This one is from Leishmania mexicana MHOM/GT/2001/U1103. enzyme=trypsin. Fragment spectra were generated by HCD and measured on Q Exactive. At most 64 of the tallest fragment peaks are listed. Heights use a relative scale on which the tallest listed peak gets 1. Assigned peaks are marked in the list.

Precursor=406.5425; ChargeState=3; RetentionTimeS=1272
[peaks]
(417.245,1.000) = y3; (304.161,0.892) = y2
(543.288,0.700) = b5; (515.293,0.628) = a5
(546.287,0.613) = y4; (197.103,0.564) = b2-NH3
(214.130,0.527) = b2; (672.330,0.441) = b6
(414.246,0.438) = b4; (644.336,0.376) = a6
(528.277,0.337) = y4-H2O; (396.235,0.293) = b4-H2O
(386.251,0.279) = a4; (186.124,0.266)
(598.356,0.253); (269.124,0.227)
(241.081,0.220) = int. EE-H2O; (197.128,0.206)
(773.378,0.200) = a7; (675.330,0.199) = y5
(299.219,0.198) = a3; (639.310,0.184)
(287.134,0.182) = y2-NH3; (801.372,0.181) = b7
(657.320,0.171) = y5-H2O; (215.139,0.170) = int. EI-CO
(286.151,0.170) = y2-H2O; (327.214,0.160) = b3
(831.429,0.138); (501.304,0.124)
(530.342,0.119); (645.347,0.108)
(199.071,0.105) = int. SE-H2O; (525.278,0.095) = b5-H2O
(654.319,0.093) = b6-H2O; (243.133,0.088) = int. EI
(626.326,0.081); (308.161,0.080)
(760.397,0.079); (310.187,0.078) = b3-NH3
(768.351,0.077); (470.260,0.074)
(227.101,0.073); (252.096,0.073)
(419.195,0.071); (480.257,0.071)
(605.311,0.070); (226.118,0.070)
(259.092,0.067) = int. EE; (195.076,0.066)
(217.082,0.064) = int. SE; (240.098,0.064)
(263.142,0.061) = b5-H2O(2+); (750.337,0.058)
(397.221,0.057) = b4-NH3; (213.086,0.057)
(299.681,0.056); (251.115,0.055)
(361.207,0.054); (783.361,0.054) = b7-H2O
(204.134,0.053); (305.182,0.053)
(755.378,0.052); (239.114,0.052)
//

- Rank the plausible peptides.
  {"GRLSEEEIER": "near certain"}

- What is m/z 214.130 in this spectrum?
  The peak at m/z 214.130 is the ion b2, which here means the first 2 residues (GR), charge 1+.

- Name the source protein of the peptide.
  Glucose-regulated protein 78 (LMXM_28_1200, E9AZT9), residues 537 to 546.

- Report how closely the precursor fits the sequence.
  m/z calculated: 406.5422. Resulting error: +0.7 ppm.

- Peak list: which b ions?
  b2, b3, b4, b5, b6 and b7.